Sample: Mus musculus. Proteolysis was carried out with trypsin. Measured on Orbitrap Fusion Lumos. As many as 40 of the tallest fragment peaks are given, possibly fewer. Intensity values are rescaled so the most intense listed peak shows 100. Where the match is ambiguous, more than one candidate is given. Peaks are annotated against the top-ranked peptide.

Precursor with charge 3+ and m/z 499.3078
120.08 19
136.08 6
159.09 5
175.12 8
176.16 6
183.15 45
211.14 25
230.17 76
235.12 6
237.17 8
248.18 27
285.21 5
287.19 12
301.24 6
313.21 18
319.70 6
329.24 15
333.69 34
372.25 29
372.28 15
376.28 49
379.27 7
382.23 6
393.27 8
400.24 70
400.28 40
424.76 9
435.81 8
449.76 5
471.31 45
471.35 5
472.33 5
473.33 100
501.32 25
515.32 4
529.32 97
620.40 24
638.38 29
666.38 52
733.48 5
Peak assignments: 376.28 -> y1, 473.33 -> y2, 237.17 -> y2²⁺, 620.40 -> y3, 733.48 -> y4, 287.19 -> b1, 400.28 -> b2, 529.32 -> b3, 666.38 -> b4, 333.69 -> b4²⁺, 372.28 -> a2, 501.32 -> a3, 638.38 -> a4, 183.15 -> int PL-CO, 211.14 -> int PL, 235.12 -> int HP, 120.08 -> imm F, 230.17 -> intact tag
Leading candidate: [TMT6plex]-GLEHPLFPK[TMT6plex] (99%)
PTMs: a TMT 6/10/11-plex tag on the N-terminus and a TMT 6/10/11-plex tag on K9; Monoisotopic mass: 1494.8964 Da; Precursor mass error: +3.4 ppm; Matched intensity: 68%; Cleavages seen: 8 of 8; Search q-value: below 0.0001; Protein match: SLIT-ROBO Rho GTPase-activating protein 2 (Srgap2, Q91Z67); Protein positions: 571-579; Taxon: Mus musculus; Observed mass: 1494.902 Da; Order taken from the database: none